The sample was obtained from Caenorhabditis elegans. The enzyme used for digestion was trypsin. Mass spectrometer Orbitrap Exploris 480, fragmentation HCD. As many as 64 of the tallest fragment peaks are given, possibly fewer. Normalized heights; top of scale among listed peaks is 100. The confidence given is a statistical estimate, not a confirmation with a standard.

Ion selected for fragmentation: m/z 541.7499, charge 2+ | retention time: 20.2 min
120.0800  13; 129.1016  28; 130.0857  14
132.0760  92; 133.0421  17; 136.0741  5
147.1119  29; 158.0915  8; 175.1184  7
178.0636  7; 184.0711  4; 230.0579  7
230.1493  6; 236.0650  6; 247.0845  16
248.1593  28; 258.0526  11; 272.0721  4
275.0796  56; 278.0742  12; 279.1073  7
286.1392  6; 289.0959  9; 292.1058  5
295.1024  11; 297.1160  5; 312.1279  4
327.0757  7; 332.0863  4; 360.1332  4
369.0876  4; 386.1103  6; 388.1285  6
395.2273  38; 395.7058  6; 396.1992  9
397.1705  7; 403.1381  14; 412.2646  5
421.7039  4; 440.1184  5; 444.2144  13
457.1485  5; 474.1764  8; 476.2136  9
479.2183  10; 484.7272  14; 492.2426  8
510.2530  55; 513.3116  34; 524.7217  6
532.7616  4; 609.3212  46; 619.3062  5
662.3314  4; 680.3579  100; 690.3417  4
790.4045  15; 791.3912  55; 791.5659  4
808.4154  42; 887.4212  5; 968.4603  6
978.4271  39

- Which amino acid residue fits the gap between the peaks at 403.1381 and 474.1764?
  The gap amounts to 71.0383; the matching residue is alanine (A) at residue mass 71.0371.

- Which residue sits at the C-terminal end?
  The residue is lysine (K).

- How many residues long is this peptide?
  The peptide has 9 residues.

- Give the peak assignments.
  120.0800 -> imm. F, 129.1016 -> y1-H2O, 130.0857 -> y1-NH3, 133.0421 -> imm. C(cam), 147.1119 -> y1, 230.1493 -> y2-H2O, 247.0845 -> a2, 248.1593 -> y2, 258.0526 -> b2-NH3, 275.0796 -> b2, 286.1392 -> int AVD, 289.0959 -> int C[+57.0215]Q, 360.1332 -> int C[+57.0215]QA, 386.1103 -> b3-NH3, 395.2273 -> y3, 395.7058 -> y7-H2O 2+, 396.1992 -> y7-NH3 2+, 403.1381 -> b3, 457.1485 -> b4-NH3, 474.1764 -> b4, 476.2136 -> y8-NH3 2+, 484.7272 -> y8 2+, 492.2426 -> y4-H2O, 510.2530 -> y4, 609.3212 -> y5, 680.3579 -> y6, 790.4045 -> y7-H2O, 791.3912 -> y7-NH3, 808.4154 -> y7

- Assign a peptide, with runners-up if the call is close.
  1. NC[+57.0215]QAVDFTK (0.99)